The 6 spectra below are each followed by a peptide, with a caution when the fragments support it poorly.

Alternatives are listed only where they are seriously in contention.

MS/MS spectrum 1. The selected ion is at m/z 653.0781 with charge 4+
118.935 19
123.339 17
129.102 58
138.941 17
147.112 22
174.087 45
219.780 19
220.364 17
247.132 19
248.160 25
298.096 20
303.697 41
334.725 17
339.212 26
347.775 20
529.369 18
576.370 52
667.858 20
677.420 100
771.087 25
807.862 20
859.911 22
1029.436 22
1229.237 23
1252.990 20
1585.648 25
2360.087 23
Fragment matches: no ion series assigned
Match: no confident match
Observed mass: 2608.283 Da

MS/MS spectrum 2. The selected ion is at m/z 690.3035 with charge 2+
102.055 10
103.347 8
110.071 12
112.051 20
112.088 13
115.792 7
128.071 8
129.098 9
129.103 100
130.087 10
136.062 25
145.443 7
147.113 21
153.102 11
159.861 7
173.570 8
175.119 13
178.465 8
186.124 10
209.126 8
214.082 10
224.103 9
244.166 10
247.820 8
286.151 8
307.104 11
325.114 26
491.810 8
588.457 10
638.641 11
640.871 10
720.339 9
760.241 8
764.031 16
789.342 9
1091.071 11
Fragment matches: no ion series assigned
Match: unidentified
Observed mass: 1378.592 Da

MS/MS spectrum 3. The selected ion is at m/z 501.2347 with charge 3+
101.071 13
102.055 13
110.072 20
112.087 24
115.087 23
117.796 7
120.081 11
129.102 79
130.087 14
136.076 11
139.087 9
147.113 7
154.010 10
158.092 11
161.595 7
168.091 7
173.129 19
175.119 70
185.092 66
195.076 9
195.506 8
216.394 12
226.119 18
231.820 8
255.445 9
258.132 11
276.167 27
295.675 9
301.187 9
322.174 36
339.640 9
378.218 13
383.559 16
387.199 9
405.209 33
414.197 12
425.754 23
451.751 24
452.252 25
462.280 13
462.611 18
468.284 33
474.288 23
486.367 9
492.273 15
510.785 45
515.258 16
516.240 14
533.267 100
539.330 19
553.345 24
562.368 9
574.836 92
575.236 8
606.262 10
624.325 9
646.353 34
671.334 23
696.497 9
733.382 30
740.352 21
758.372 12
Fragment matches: 101.071 [immonium Q]; 102.055 [immonium E]; 112.087 [immonium R-17]; 158.092 [y1-17]; 175.119 [y1]; 258.132 [y4-18^2]; 276.167 [y2]; 387.199 [y3-18]; 405.209 [y3]; 414.197 [b4-98]; 515.258 [y4-18]; 516.240 [y4-17]; 533.267 [y4]; 646.353 [y5]; 671.334 [b7-98]; 733.382 [y6]; 758.372 [b8-98]
Match: TKDS[Phospho]GSISLQETR
Reliability: 35%
Other contenders: TKDSGS[Phospho]ISLQETR 35%; T[Phospho]KDSGSISLQETR 25%
Protein match: STE20-like serine/threonine-protein kinase (SLK, Q9H2G2) | Location: 774-786 | Observed mass: 1500.682 Da

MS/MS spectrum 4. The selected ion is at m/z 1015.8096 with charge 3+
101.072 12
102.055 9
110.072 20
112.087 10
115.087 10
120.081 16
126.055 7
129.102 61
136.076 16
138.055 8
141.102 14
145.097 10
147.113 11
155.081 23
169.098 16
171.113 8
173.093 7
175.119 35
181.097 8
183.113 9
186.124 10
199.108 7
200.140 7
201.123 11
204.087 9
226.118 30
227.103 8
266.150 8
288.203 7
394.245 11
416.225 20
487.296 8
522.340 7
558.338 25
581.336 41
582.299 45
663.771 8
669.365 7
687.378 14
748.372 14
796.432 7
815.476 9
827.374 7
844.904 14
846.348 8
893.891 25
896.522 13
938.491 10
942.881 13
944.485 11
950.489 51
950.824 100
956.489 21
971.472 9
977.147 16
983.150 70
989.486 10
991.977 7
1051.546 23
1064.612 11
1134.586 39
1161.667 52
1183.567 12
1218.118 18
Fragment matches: no ion series assigned
Match: unknown
Observed mass: 3044.407 Da

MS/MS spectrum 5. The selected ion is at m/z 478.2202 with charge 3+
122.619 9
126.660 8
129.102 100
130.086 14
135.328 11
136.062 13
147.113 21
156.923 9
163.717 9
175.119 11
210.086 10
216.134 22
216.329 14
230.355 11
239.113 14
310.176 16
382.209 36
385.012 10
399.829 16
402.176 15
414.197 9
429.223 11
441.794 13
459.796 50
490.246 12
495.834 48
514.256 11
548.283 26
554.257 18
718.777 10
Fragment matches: no ion series assigned
Match: none found
Observed mass: 1431.639 Da

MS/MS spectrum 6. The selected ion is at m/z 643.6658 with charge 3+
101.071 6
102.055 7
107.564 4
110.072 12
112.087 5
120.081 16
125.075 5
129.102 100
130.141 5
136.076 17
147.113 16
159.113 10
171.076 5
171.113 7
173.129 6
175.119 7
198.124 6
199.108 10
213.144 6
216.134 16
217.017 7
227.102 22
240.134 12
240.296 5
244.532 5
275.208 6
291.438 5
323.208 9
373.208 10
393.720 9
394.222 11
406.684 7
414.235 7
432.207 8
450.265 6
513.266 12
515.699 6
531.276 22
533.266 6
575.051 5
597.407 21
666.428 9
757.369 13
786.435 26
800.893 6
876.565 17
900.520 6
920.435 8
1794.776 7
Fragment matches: no ion series assigned
Match: not identified
Observed mass: 1927.976 Da

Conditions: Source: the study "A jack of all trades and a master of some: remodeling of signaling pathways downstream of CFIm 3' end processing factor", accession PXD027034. Species: Homo sapiens. Data were collected on Q Exactive HF.